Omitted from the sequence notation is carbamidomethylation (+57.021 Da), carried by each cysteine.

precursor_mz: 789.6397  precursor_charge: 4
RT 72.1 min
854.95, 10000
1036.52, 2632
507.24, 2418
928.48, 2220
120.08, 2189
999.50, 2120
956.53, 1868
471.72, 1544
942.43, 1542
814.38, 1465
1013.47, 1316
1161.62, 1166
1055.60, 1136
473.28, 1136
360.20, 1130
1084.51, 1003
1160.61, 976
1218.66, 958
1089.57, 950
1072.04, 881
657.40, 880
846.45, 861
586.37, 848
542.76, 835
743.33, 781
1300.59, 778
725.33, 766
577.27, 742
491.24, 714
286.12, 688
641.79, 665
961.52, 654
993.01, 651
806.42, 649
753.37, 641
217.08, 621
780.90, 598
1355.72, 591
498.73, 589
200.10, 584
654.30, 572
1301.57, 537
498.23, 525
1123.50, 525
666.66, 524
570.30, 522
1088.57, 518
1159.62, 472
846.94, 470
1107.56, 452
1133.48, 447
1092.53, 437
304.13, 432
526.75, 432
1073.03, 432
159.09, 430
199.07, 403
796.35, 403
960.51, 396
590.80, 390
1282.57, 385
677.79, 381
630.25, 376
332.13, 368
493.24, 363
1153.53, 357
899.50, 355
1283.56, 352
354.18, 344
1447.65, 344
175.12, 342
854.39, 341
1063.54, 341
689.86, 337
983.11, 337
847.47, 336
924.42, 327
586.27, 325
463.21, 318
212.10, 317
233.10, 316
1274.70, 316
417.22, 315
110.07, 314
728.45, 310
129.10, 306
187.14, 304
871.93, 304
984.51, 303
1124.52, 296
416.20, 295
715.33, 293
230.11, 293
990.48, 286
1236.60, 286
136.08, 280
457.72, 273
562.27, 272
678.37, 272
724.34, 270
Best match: ETFHDIAQAASEFPGAQHYVGGNAALIGQR, 0.99
Calculated monoisotopic mass: 3154.5221 Da
Mass error: +2.4 ppm
Share of listed intensity explained: 69%
Cleavages seen: 21 of 29
Source protein: ADP-dependent glucokinase (Adpgk, Q8VDL4)
Measured neutral mass: 3154.530 Da
Fragment assignments: {"y17 2+": 854.95, "y20 2+": 1036.52, "b9 2+": 507.24, "y18 2+": 928.48, "Imm-F": 120.08, "y10": 956.53, "b8 2+": 471.72, "b8": 942.43, "b7": 814.38, "b9": 1013.47, "y11": 1055.60, "y4": 473.28, "y3": 360.20, "b10": 1084.51, "y12": 1218.66, "y21 2+": 1072.04, "y6": 657.40, "y5": 586.37, "b10 2+": 542.76, "b6": 743.33, "b12": 1300.59, "b6-H2O": 725.33, "b11-H2O 2+": 577.27, "internal-PGAQH": 491.24, "b12-H2O 2+": 641.79, "y19 2+": 993.01, "y16 2+": 806.42, "internal-SE": 217.08, "y13": 1355.72, "b9-NH3 2+": 498.73, "internal-AQ": 200.10, "internal-PGAQHY": 654.30, "b9-H2O 2+": 498.23, "y17 3+": 570.30, "y22 2+": 1107.56, "internal-SE-H2O": 199.07, "b12-H2O": 1282.57, "b5": 630.25, "b11-H2O": 1153.53, "y9": 899.50, "b12-NH3": 1283.56, "internal-PGAQ": 354.18, "b13": 1447.65, "y1": 175.12, "b8-H2O": 924.42, "b11 2+": 586.27, "b8-NH3 2+": 463.21, "internal-AAS-H2O": 212.10, "Imm-H": 110.07, "y7": 728.45, "internal-AAS": 230.11, "Imm-Y": 136.08}
Likely co-fragmented peptide: MTALAQDFAVNLGPK/2 at m/z 788.42, with b2 233.10, b3 304.13, b4 417.22, y9 960.51, y11 1159.62

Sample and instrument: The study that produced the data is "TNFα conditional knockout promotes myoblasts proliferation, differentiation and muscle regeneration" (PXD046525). The origin of the sample is Mus musculus. Protein digestion was performed with trypsin. Setup: Orbitrap Exploris 480, HCD.